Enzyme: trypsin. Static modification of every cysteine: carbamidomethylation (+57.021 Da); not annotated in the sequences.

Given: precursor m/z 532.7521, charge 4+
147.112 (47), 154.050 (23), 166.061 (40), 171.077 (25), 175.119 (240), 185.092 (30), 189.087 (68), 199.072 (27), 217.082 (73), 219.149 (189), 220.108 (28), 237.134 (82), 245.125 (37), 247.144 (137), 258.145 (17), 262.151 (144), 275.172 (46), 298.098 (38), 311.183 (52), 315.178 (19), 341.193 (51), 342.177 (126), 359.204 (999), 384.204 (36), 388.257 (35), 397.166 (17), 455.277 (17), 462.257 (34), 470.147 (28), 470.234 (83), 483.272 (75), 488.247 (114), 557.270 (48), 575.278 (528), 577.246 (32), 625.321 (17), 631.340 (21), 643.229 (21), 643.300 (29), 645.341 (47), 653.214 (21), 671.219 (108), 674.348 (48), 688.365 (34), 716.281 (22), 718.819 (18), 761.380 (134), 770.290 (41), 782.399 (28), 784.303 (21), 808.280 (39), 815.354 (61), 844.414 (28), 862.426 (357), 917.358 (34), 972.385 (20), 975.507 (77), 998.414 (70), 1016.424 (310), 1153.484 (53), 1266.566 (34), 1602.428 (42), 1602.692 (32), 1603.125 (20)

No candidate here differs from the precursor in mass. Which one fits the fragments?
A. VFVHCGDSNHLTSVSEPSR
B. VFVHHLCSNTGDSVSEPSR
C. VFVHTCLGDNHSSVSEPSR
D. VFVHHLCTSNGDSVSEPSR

A, which is VFVHCGDSNHLTSVSEPSR.

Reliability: 99%
Fragment annotation: y1 = 175.119, y2 = 262.151, y3 = 359.204, y4 = 488.247, y5 = 575.278, y6 = 674.348, y7 = 761.380, y8 = 862.426, y9 = 975.507, b2 = 247.144, b4 = 483.272, b5 = 643.300, b7 = 815.354, b9 = 1016.424, b10 = 1153.484, b10++ = 577.246, b11 = 1266.566, y2-NH3 = 245.125, y3-H2O = 341.193, y3-NH3 = 342.177, y4-H2O = 470.234, y5-H2O = 557.270, y8-H2O = 844.414, b9-H2O = 998.414, b13-H2O++ = 718.819, a2 = 219.149, a4 = 455.277, internal TS-H2O = 171.077, internal PS = 185.092, internal TS = 189.087, internal SE-H2O = 199.072, internal SE = 217.082, internal VH = 237.134, internal HC = 298.098, internal FVH = 384.204, internal VHC = 397.166, internal HCGD = 470.147